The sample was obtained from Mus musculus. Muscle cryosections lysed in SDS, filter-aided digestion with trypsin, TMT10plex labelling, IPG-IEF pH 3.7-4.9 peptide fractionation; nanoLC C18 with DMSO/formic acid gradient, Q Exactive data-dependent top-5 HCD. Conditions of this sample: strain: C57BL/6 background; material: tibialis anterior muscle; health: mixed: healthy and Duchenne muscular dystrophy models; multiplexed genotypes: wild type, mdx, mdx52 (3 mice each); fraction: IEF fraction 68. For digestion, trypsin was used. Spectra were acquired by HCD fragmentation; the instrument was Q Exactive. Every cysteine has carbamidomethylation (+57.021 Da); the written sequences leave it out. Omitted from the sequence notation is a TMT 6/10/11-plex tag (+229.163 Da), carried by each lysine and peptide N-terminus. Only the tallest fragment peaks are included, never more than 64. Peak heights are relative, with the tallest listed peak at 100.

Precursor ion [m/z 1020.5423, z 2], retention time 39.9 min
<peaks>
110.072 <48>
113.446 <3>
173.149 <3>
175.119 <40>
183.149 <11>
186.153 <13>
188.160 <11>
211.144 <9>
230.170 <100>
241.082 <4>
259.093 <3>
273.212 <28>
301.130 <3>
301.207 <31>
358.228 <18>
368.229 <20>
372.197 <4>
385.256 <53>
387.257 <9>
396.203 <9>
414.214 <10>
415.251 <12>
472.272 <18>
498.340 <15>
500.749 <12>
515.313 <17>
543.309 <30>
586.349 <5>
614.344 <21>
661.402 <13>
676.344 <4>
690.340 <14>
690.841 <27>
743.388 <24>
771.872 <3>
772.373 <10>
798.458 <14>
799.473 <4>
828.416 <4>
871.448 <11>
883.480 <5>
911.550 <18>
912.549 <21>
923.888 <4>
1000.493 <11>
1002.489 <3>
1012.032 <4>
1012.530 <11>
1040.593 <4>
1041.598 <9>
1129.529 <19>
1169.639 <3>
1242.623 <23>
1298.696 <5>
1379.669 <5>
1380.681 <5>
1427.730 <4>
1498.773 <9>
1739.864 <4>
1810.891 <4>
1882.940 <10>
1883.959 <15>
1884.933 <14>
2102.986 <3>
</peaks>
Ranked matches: {"AGGGAAEQEELHYIPIR": "99%"}
Mods: only the fixed ones
Theoretical neutral mass: 2039.0639 Da
Mass error: +3.0 ppm
Matched intensity: 76%
Cleavages seen: 15 of 16
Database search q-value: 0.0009
From protein: Serine/threonine-protein kinase Nek9 (Nek9, Q8K1R7)
Taxon: Mus musculus
Precursor neutral mass: 2039.070 Da
Fragment matches:
230.170 → cleaved tag
385.256 → y3
110.072 → imm. H
175.119 → y1
301.207 → b1
543.309 → b5
273.212 → a1
743.388 → b7
1242.623 → b11
614.344 → b6
368.229 → y3-17
1129.529 → b10
472.272 → b4
358.228 → b2
911.550 → y7
515.313 → a5
498.340 → y4
798.458 → y6
690.340 → b12(2+)
661.402 → y5
415.251 → b3
183.149 → int IP-28
871.448 → b8
1000.493 → b9
414.214 → int LHY
211.144 → int IP
387.257 → a3
586.349 → a6
1380.681 → b12 13C
1379.669 → b12
1012.032 → parent-17(2+)
241.082 → int EE-18
828.416 → b14(2+)
1739.864 → y16
1040.593 → y8
301.130 → int HY
1169.639 → y9
771.872 → b13(2+)
259.093 → int EE